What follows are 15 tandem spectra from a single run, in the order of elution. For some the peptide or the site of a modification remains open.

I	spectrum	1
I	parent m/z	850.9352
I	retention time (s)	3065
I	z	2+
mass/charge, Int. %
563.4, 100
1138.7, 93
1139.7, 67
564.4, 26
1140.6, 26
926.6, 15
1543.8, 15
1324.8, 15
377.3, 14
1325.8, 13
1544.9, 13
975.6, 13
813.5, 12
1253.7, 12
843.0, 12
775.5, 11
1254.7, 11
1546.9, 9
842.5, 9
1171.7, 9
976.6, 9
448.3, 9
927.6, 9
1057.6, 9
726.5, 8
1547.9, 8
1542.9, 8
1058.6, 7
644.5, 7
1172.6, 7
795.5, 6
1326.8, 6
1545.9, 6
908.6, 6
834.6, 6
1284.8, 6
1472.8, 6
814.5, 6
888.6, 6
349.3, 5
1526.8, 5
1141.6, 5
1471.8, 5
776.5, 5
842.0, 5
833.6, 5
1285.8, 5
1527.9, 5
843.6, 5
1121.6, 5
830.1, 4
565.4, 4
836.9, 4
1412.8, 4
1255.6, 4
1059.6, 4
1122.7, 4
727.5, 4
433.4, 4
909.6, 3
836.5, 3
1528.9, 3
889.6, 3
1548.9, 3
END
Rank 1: (tmt)-FAN(deam)YSIMNLQNR
Estimated confidence: very high, 99%
Calculated monoisotopic mass: 1699.8555 Da; Intensity explained: 75%; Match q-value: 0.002
What each peak is: {"a1": 349.3, "b1": 377.3, "b2": 448.3, "b3": 563.4, "b3 isotope": 564.4, "y5": 644.5, "b4": 726.5, "b4 isotope": 727.5, "y6": 775.5, "y6 isotope": 776.5, "b5-H2O": 795.5, "b5": 813.5, "b5 isotope": 814.5, "precursor-H2O++": 842.0, "y7": 888.6, "y7 isotope": 889.6, "b6-H2O": 908.6, "b6": 926.6, "b6 isotope": 927.6, "y8": 975.6, "y8 isotope": 976.6, "b7": 1057.6, "b7 isotope": 1058.6, "y9-NH3": 1121.6, "y9-NH3 isotope": 1122.7, "y9": 1138.7, "y9 isotope": 1139.7, "b8": 1171.7, "b8 isotope": 1172.6, "y10": 1253.7, "y10 isotope": 1254.7, "b9": 1284.8, "b9 isotope": 1285.8, "y11": 1324.8, "y11 isotope": 1325.8, "b10": 1412.8, "b11": 1526.8, "b11 isotope": 1527.9}

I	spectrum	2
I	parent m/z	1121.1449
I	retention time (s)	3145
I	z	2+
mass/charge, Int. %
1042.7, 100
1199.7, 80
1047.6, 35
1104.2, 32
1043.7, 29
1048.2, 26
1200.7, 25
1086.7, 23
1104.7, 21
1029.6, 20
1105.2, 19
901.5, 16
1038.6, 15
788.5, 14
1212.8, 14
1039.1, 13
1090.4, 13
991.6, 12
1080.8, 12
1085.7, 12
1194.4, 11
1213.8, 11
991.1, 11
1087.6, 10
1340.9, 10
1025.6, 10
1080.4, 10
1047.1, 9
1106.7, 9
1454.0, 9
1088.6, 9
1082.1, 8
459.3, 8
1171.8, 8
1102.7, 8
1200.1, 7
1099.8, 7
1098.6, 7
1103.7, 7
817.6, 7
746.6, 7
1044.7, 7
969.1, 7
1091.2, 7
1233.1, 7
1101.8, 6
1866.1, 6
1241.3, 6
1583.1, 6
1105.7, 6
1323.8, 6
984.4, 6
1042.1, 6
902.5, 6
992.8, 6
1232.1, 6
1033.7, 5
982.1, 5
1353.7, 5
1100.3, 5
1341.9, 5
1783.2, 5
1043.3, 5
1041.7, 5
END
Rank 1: (tmt)-NN(deam)VTEIQGIPGAASGLIK(tmt)
Estimated confidence: low, 60%
Runners-up: (tmt)-N(deam)NVTEIQGIPGAASGLIK(tmt) (low, 40%)
What each peak is for the first candidate: {"b2": 459.3, "y5": 746.6, "b5": 788.5, "y6": 817.6, "b6": 901.5, "b6 isotope": 902.5, "y9-NH3": 1025.6, "b7": 1029.6, "y9": 1042.7, "b8": 1086.7, "b8 isotope": 1087.6, "a9": 1171.8, "b9": 1199.7, "y11": 1212.8, "y11 isotope": 1213.8, "y12-NH3": 1323.8, "y12": 1340.9, "y12 isotope": 1341.9, "b11": 1353.7, "y13": 1454.0, "y14": 1583.1, "y16": 1783.2, "b17": 1866.1}

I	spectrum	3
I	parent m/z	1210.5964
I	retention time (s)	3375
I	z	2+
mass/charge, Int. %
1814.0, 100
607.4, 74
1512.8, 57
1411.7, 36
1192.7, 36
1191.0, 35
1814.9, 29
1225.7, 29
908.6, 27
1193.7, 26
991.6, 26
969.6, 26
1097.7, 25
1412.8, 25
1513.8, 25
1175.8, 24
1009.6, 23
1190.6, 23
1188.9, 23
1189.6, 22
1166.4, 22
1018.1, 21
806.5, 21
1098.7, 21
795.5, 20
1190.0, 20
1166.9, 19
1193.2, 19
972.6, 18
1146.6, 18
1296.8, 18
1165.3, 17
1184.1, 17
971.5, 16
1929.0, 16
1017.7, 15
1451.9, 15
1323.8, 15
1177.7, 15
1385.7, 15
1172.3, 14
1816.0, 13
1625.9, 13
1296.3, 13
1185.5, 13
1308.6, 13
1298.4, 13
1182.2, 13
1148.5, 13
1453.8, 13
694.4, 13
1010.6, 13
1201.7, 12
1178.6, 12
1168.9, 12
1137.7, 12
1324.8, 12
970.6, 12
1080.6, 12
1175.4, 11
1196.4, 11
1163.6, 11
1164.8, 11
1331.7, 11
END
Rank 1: (tmt)-VYN(deam)STLTWQQYGFLC(cam)GPR
Estimated confidence: very high, 99%
Calculated monoisotopic mass: 2419.1834 Da; Intensity explained: 53%; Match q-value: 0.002
What each peak is: {"b3": 607.4, "b4": 694.4, "b5": 795.5, "y7": 806.5, "b6": 908.6, "y8": 969.6, "y8 isotope": 970.6, "b7-H2O": 991.6, "b7": 1009.6, "b7 isotope": 1010.6, "y9-NH3": 1080.6, "y9": 1097.7, "y9 isotope": 1098.7, "b8-H2O": 1177.7, "precursor-H2O++": 1201.7, "y10": 1225.7, "b9": 1323.8, "b9 isotope": 1324.8, "y11": 1411.7, "y11 isotope": 1412.8, "b10": 1451.9, "y12": 1512.8, "y12 isotope": 1513.8, "y13": 1625.9, "y15": 1814.0, "y15 isotope": 1814.9, "y16": 1929.0}

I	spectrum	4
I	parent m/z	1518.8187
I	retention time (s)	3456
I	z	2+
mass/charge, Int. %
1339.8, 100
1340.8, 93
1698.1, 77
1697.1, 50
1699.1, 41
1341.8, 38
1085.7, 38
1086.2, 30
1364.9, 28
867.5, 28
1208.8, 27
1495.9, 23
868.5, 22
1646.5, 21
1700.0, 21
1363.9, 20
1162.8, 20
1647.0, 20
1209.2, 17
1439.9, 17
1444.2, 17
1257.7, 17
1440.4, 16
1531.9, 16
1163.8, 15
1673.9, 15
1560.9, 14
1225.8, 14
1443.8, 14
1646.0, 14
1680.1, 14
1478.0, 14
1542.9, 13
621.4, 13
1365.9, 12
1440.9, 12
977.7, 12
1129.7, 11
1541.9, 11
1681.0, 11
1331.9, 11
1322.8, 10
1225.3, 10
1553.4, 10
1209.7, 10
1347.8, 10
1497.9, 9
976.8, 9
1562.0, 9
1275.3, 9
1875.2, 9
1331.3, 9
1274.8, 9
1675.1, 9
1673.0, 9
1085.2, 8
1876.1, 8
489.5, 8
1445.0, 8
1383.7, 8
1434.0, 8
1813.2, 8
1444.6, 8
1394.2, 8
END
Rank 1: (tmt)-IYDMDK(tmt)DGYISN(deam)GELFQVLK(tmt)
Estimated confidence: high, 85%
Calculated monoisotopic mass: 3035.6134 Da; Intensity explained: 51%
What each peak is: {"y2": 489.5, "b3": 621.4, "b5": 867.5, "y6": 976.8, "y15++": 1085.7, "y8": 1162.8, "y8 isotope": 1163.8, "y17++": 1208.8, "b17++": 1225.3, "b18++": 1274.8, "b7-NH3": 1322.8, "b19++": 1331.3, "b7": 1339.8, "b7 isotope": 1340.8, "y10-NH3 or y19++": 1347.8, "y10": 1364.9, "y10 isotope": 1365.9, "y11": 1478.0, "a9": 1531.9, "b9-H2O": 1541.9, "b9-NH3": 1542.9, "b10": 1673.0, "y13": 1698.1, "y13 isotope": 1699.1, "y14": 1813.2}

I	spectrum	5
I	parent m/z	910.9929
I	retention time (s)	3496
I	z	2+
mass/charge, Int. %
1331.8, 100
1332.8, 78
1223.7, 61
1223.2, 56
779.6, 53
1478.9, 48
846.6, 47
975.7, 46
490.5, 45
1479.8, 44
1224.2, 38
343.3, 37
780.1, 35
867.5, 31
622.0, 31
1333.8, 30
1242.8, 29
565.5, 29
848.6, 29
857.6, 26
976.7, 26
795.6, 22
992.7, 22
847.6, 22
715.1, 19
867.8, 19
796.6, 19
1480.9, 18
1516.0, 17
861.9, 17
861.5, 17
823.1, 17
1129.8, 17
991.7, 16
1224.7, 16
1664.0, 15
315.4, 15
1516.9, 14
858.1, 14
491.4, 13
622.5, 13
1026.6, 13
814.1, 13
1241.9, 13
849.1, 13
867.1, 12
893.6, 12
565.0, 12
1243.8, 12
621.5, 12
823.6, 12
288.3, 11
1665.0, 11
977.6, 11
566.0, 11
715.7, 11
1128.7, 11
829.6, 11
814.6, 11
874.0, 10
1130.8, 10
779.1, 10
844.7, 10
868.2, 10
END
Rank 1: (tmt)-IFPSGN(deam)VTNILEMR
Estimated confidence: very low, 25%
What each peak is: {"y2-H2O": 288.3, "a1": 315.4, "b1": 343.3, "b2": 490.5, "b2 isotope": 491.4, "b6-NH3": 829.6, "b6": 846.6, "b6 isotope": 847.6, "y8": 975.7, "y8 isotope": 976.7, "y12": 1331.8, "y12 isotope": 1332.8, "y13": 1478.9, "y13 isotope": 1479.8, "b12": 1516.0, "b12 isotope": 1516.9}

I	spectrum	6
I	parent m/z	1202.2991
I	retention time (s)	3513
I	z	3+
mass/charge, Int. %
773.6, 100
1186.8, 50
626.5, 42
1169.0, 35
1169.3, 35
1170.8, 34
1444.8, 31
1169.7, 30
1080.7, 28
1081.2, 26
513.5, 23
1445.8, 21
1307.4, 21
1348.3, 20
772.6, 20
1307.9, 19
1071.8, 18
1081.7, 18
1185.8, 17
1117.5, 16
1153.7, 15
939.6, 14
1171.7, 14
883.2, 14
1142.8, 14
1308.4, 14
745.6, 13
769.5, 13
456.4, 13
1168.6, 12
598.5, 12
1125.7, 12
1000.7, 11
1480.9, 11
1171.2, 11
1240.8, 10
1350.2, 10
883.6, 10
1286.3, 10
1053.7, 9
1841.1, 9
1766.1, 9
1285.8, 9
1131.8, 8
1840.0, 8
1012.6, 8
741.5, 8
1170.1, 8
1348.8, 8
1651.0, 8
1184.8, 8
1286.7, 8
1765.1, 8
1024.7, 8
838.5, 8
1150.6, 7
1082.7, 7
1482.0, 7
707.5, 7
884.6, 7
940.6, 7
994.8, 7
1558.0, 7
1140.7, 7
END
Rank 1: (tmt)-FQEHLQLQNLGINPANIGFSTLTMESDK(tmt) isolated at M+1
Estimated confidence: moderate, 65%
Runners-up: (tmt)-FQEHLQLQNLGINPAN(deam)IGFSTLTMESDK(tmt) (very low, 5%); (tmt)-FQEHLQLQNLGIN(deam)PANIGFSTLTMESDK(tmt) (very low, 5%); (tmt)-FQEHLQLQN(deam)LGINPANIGFSTLTMESDK(tmt) (very low, 5%)
What each peak is for the first candidate: {"y4": 707.5, "b11++": 769.5, "y5": 838.5, "b13++": 883.2, "y6": 939.6, "y6 isotope": 940.6, "b6-H2O": 994.8, "b6": 1012.6, "y18-H2O++": 1053.7, "b17-H2O++": 1071.8, "b17++": 1080.7, "b7": 1125.7, "y8": 1153.7, "y9": 1240.8, "y11": 1444.8, "y11 isotope": 1445.8, "b10": 1480.9, "b10 isotope": 1482.0, "y12": 1558.0, "b12": 1651.0, "b13": 1765.1, "b13 isotope": 1766.1, "y15": 1840.0, "y15 isotope": 1841.1}

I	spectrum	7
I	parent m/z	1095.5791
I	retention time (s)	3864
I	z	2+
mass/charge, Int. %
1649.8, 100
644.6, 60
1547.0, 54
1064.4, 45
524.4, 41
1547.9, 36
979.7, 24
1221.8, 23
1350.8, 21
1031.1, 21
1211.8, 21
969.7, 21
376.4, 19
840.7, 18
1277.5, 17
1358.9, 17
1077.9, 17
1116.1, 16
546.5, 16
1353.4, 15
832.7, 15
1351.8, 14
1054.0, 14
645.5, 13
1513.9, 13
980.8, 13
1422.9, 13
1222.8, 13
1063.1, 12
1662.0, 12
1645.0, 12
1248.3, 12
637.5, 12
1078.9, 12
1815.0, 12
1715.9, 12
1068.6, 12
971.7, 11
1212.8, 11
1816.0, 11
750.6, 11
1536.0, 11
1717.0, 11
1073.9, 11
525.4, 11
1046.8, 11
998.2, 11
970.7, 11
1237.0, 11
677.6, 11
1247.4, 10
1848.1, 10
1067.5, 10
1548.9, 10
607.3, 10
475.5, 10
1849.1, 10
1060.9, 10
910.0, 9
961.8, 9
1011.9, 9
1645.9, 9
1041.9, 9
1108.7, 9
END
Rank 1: (tmt)-LWN(deam)STFLEEYMAVK(tmt)
Estimated confidence: very high, 98%
Calculated monoisotopic mass: 2189.1484 Da; Intensity explained: 51%; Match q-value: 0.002
What each peak is: {"y1": 376.4, "y2": 475.5, "y3": 546.5, "b3": 644.6, "b3 isotope": 645.5, "y4": 677.6, "b5": 832.7, "y5": 840.7, "b6-H2O": 961.8, "y6": 969.7, "y6 isotope": 970.7, "b6": 979.7, "b6 isotope": 980.8, "y8": 1211.8, "y8 isotope": 1212.8, "b8": 1221.8, "b8 isotope": 1222.8, "b9": 1350.8, "b9 isotope": 1351.8, "y9": 1358.9, "b10": 1513.9, "y11": 1547.0, "y11 isotope": 1547.9, "b11": 1645.0, "b11 isotope": 1645.9, "y12": 1662.0, "b12": 1715.9, "b12 isotope": 1717.0, "b13": 1815.0, "b13 isotope": 1816.0, "y13": 1848.1, "y13 isotope": 1849.1}

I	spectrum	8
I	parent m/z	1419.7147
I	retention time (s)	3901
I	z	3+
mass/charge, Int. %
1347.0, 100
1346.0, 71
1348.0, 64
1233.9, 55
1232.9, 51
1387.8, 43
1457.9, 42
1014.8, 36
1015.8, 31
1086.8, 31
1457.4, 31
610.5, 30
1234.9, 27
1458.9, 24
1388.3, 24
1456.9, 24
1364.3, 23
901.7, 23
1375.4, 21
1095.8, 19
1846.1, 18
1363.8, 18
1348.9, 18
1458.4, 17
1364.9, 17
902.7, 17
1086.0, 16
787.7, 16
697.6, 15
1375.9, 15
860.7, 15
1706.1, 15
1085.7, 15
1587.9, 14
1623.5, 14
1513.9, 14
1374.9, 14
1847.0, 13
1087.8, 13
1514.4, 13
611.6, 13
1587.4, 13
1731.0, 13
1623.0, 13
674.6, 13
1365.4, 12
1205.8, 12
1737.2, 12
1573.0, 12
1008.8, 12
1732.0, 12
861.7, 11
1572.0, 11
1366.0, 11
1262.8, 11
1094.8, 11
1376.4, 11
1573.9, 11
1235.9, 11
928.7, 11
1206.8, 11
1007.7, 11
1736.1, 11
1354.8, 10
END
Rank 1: (tmt)-TLTEINIAFLPYESQVYSLDSADSFQ(deam)SFYSPHK(tmt)
Estimated confidence: low, 60%
Runners-up: (tmt)-TLTEINIAFLPYESQVYSLDSADSFQSFYSPHK(tmt) isolated at M+1 (very low, 25%)
What each peak is for the first candidate: {"y3": 610.5, "y3 isotope": 611.6, "b4": 674.6, "y4": 697.6, "b5": 787.7, "y5": 860.7, "b6": 901.7, "b6 isotope": 902.7, "y6": 1007.7, "b7": 1014.8, "b8": 1085.7, "y7": 1094.8, "y8-H2O": 1205.8, "b9": 1232.9, "b10": 1346.0, "y23++": 1456.9, "y10": 1457.9, "y13": 1731.0, "y13 isotope": 1732.0, "y28++": 1736.1, "y14": 1846.1, "y14 isotope": 1847.0}

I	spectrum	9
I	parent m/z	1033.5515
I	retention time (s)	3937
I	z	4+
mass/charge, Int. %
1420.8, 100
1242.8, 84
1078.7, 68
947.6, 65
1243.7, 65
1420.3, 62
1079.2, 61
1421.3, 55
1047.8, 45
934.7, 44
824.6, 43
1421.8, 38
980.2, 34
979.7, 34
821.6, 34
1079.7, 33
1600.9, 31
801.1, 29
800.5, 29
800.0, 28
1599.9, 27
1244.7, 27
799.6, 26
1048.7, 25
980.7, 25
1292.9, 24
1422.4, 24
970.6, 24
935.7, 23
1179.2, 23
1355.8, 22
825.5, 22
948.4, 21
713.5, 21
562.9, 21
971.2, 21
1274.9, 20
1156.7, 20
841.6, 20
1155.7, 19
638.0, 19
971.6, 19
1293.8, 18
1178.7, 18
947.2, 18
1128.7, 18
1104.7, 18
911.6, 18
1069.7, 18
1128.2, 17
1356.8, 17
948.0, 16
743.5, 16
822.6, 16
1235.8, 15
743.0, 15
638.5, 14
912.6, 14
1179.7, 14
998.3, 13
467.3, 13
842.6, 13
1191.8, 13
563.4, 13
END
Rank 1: (tmt)-LN(deam)YTVLIGSTPC(cam)ILTVSETQLLC(cam)EAPN(deam)LTGQHK(tmt)
Estimated confidence: low, 60%
Runners-up: (tmt)-LN(deam)YTVLIGSTPC(cam)ILTVSETQLLC(cam)EAPNLTGQ(deam)HK(tmt) (very low, 25%)
What each peak is for the first candidate: {"y8++": 562.9, "y11++": 743.0, "y5": 799.6, "b5": 821.6, "b5 isotope": 822.6, "b6": 934.7, "b6 isotope": 935.7, "y23+++": 947.6, "y15++": 970.6, "b16-H2O++": 979.7, "b7": 1047.8, "b7 isotope": 1048.7, "y17++": 1078.7, "b8": 1104.7, "y18++": 1128.2, "y19++ or y9-NH3": 1178.7, "b9": 1191.8, "b10-H2O": 1274.9, "b10": 1292.9, "b10 isotope": 1293.8, "y23++": 1420.3}

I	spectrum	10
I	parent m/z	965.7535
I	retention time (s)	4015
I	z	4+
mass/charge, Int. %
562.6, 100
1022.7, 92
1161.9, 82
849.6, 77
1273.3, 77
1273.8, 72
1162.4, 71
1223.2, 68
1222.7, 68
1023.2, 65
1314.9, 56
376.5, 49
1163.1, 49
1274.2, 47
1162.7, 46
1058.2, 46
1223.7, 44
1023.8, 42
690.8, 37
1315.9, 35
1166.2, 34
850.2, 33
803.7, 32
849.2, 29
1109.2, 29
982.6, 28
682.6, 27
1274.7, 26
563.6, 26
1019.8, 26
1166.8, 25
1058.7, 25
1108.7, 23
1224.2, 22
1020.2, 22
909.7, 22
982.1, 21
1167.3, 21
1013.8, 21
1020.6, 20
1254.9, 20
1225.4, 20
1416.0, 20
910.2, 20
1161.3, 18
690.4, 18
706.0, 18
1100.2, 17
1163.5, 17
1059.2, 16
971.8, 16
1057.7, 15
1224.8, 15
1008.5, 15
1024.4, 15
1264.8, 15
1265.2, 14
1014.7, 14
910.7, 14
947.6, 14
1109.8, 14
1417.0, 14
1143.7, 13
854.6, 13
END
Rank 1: (tmt)-IC(cam)TLVHTAM(ox)DSPMDLIATN(deam)ITPTEALLQWK(tmt) isolated at M+1
Estimated confidence: high, 85%
Calculated monoisotopic mass: 3858.0023 Da; Intensity explained: 34%
What each peak is: {"y1": 376.5, "y2": 562.6, "y3": 690.8, "y4": 803.7, "b14++": 909.7, "b16++": 1022.7, "b17++": 1058.2, "b18++": 1108.7, "b19++": 1166.2, "b20++": 1222.7, "b9-H2O": 1254.9, "b21++": 1273.3, "y9": 1314.9, "y9 isotope": 1315.9, "y10": 1416.0, "y10 isotope": 1417.0}

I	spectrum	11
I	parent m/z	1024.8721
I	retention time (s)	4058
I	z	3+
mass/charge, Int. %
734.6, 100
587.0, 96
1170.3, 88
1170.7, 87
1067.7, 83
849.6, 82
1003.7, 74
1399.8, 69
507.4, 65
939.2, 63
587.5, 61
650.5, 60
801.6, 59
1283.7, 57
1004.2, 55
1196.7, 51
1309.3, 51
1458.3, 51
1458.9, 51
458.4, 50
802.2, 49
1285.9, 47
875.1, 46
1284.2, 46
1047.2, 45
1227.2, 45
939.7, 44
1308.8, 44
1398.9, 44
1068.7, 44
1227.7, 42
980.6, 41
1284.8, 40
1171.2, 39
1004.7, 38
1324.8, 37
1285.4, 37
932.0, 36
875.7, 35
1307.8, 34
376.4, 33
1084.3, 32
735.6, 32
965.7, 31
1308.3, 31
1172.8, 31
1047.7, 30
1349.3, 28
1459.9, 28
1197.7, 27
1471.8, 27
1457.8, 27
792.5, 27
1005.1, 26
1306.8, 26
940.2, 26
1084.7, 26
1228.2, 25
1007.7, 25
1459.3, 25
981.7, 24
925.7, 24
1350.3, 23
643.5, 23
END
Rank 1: (tmt)-LDELK(tmt)N(deam)LTSQFQESMDNIMK(tmt)
Estimated confidence: high, 95%
Calculated monoisotopic mass: 3071.6128 Da; Intensity explained: 53%; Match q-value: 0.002
What each peak is: {"y1": 376.4, "b2": 458.4, "y2": 507.4, "b6++": 587.0, "b3": 587.5, "b7++": 643.5, "y4": 734.6, "y4 isotope": 735.6, "b10++": 801.6, "y5": 849.6, "b11++": 875.1, "b12++": 939.2, "y6": 980.6, "y6 isotope": 981.7, "b13++": 1003.7, "b14++": 1047.2, "y7": 1067.7, "y7 isotope": 1068.7, "b16++": 1170.3, "b6": 1172.8, "y8": 1196.7, "y8 isotope": 1197.7, "b17++": 1227.2, "b18++": 1283.7, "b7": 1285.9, "y9-H2O": 1306.8, "y18++": 1308.3, "y9": 1324.8, "b19++": 1349.3, "y10": 1471.8}

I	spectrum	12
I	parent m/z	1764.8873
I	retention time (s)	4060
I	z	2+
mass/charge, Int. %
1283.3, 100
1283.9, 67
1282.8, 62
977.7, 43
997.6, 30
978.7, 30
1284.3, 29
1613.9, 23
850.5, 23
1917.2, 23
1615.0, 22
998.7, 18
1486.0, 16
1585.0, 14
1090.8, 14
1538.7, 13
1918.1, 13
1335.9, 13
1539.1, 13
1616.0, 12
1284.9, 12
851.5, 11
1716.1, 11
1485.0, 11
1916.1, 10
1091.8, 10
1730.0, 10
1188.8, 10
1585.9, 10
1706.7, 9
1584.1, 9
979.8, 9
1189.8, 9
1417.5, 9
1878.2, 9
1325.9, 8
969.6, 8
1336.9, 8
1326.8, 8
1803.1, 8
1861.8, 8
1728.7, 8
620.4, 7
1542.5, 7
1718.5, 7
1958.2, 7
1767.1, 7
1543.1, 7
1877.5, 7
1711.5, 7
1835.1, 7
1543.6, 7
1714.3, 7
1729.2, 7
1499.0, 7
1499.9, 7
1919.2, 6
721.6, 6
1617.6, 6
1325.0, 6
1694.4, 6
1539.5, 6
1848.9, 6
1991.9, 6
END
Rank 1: (tmt)-NIYTEFPQLYN(deam)NSMVC(cam)SFLPEVIYK(tmt)
Estimated confidence: moderate, 70%
Runners-up: (tmt)-NIYTEFPQ(deam)LYNNSMVC(cam)SFLPEVIYK(tmt) (very low, 10%); (tmt)-NIYTEFPQLYNN(deam)SMVC(cam)SFLPEVIYK(tmt) (very low, 5%)
What each peak is for the first candidate: {"b3": 620.4, "b4": 721.6, "b5": 850.5, "b5 isotope": 851.5, "a6": 969.6, "y6": 977.7, "y6 isotope": 978.7, "b6": 997.6, "b6 isotope": 998.7, "y7": 1090.8, "y7 isotope": 1091.8, "y9": 1325.0, "b9": 1335.9, "b9 isotope": 1336.9, "y10": 1485.0, "b10": 1499.0, "b10 isotope": 1499.9, "y11": 1584.1, "b11": 1613.9, "b11 isotope": 1615.0, "y14": 1916.1}

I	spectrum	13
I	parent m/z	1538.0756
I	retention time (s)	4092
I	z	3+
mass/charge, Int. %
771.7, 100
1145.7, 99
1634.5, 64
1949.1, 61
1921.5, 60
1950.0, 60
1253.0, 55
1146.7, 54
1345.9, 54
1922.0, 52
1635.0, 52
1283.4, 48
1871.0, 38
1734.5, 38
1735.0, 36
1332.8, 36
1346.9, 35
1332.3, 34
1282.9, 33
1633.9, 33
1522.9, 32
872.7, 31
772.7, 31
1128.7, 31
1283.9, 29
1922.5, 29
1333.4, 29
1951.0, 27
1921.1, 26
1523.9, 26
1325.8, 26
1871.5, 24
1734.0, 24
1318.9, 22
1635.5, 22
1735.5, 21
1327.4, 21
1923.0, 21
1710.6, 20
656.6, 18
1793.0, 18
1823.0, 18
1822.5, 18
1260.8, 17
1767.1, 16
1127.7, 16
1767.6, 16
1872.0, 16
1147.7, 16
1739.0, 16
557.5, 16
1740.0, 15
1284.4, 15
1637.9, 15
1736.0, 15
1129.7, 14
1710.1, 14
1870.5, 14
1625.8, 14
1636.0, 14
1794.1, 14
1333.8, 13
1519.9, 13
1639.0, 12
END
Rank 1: (tmt)-LTIVDTPGFGDAVNN(deam)SEC(cam)WK(tmt)PITDYVDQQFEQYFR
Estimated confidence: low, 40%
Runners-up: (tmt)-LTIVDTPGFGDAVN(deam)NSEC(cam)WK(tmt)PITDYVDQQFEQYFR (very low, 35%)
What each peak is for the first candidate: {"b3": 557.5, "b4": 656.6, "b5": 771.7, "b5 isotope": 772.7, "b6": 872.7, "y8": 1145.7, "y8 isotope": 1146.7, "y9": 1260.8, "b20++": 1332.8, "b11": 1345.9, "b11 isotope": 1346.9, "y11": 1522.9, "y11 isotope": 1523.9, "y24++": 1634.5, "y12": 1637.9, "y12 isotope": 1639.0, "b27++": 1734.5, "y13": 1739.0, "y13 isotope": 1740.0, "y28++": 1822.5, "y29++": 1871.0, "y30++": 1921.5, "y15": 1949.1, "y15 isotope": 1950.0}

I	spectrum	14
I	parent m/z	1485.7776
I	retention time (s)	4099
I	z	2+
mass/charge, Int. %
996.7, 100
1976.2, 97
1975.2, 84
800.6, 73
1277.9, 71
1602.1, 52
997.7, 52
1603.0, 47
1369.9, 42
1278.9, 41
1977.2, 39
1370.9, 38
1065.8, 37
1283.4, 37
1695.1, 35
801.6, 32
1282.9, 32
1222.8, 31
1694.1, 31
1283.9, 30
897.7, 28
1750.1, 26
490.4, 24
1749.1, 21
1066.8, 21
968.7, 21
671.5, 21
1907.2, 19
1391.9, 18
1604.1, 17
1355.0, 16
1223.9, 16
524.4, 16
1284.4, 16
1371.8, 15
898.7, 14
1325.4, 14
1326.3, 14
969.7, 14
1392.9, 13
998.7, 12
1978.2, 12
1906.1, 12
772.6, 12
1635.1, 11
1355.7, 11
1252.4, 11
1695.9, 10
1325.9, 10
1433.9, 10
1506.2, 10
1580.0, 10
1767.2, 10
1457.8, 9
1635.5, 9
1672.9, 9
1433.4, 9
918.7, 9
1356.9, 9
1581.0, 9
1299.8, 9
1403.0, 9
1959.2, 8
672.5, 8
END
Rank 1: (tmt)-FFFEPVPEFPLNPN(deam)FTIVDNK(tmt)
Estimated confidence: very high, 98%
Calculated monoisotopic mass: 2969.5621 Da; Intensity explained: 73%; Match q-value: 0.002
What each peak is: {"y2": 490.4, "b2": 524.4, "b3": 671.5, "b3 isotope": 672.5, "a4": 772.6, "b4": 800.6, "b4 isotope": 801.6, "b5": 897.7, "b5 isotope": 898.7, "y6": 918.7, "a6": 968.7, "b6": 996.7, "b6 isotope": 997.7, "y7": 1065.8, "y7 isotope": 1066.8, "b8": 1222.8, "b8 isotope": 1223.9, "y9": 1277.9, "y9 isotope": 1278.9, "b9": 1369.9, "b9 isotope": 1370.9, "y10": 1391.9, "y10 isotope": 1392.9, "b11": 1580.0, "b11 isotope": 1581.0, "y12": 1602.1, "y12 isotope": 1603.0, "b12": 1694.1, "b12 isotope": 1695.1, "y13": 1749.1, "y13 isotope": 1750.1, "b14": 1906.1, "y15": 1975.2, "y15 isotope": 1976.2}

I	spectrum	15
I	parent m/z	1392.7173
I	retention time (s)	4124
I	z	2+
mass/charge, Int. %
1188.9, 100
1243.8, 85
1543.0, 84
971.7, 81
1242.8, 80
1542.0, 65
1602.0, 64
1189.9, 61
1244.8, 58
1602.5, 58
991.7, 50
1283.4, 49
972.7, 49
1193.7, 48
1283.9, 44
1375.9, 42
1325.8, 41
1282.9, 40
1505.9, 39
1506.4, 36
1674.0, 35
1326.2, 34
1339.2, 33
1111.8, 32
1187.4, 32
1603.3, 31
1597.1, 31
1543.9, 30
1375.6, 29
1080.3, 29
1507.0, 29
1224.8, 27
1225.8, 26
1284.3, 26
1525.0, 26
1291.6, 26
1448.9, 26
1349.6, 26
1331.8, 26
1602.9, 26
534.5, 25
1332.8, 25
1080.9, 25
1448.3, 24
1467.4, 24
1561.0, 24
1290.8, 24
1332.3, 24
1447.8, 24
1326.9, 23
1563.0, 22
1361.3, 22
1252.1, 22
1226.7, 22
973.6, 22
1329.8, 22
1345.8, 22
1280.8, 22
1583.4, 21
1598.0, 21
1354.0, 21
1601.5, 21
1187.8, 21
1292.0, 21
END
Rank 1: unassigned

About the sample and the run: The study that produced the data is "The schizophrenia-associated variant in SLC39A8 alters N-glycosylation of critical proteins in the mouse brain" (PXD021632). The sample was prepared from Mus musculus. The study asks whether the schizophrenia-associated A391T variant of the manganese transporter SLC39A8 changes protein N-glycosylation in the brain, using homozygous knock-in mice compared with wild type. Cortex N-glycopeptides from several mice were enriched, TMT-labelled, pooled and fractionated by high-pH reversed phase. These runs are fractions of one multiplexed pool. Recorded for this sample: material: cerebral cortex; time: adult; extract: N-glycopeptides (HILIC and multi-lectin enrichment, PNGase F deglycosylated); fraction: 13. Enzyme: trypsin. Instrument: Orbitrap Fusion Lumos; fragmentation: CID. Fragment masses are of low resolution, good to about 0.5 m/z.